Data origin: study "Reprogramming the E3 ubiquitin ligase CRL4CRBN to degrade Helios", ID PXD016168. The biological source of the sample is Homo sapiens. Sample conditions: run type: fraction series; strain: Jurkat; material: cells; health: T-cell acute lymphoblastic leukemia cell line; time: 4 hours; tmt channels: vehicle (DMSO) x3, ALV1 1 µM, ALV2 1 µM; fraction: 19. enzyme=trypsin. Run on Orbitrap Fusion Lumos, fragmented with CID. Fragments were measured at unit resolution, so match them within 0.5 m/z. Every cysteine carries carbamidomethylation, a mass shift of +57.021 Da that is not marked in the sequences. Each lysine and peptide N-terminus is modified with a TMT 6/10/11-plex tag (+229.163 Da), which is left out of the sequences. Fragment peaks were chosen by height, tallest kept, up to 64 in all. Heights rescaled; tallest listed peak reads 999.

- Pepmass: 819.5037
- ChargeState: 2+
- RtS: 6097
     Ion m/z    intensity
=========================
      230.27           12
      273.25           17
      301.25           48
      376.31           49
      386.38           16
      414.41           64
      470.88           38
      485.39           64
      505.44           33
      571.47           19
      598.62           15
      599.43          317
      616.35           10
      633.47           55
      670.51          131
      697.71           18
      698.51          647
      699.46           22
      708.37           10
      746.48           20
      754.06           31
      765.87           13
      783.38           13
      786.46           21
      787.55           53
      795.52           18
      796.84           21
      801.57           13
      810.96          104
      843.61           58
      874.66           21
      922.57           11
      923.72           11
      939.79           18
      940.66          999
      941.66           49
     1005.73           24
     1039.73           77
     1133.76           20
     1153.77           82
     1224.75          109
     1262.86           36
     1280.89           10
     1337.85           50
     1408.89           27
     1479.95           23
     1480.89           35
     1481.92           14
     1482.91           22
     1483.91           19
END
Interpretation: AIANVPPIQEK 0.99
Mods: only the fixed ones
Elemental formula: C69[13C]8H130N16[15N]2O20
Monoisotopic mass: 1636.9918 Da
Mass error: +0.6 ppm
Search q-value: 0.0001
Taxon: Homo sapiens
Neutral mass: 1636.993 Da
Residues the ladder does not order: none
Fragment matches:
376.31	y1 +K
505.44	y2 +E
633.47	y3 +Q
746.48	y4 +I
843.61	y5 +P
940.66	y6 +P
470.88	y6++
1039.73	y7 +V
1153.77	y8 +N
1224.75	y9 +A
1337.85	y10 +I
301.25	b1 +A
414.41	b2 +I
485.39	b3 +A
599.43	b4 +N
698.51	b5 +V
1005.73	b8 +PPI
1133.76	b9 +Q
1262.86	b10 +E
874.66	b7-H2O
273.25	a1
386.38	a2
670.51	a5
699.46	b5 iso1
941.66	y6 iso1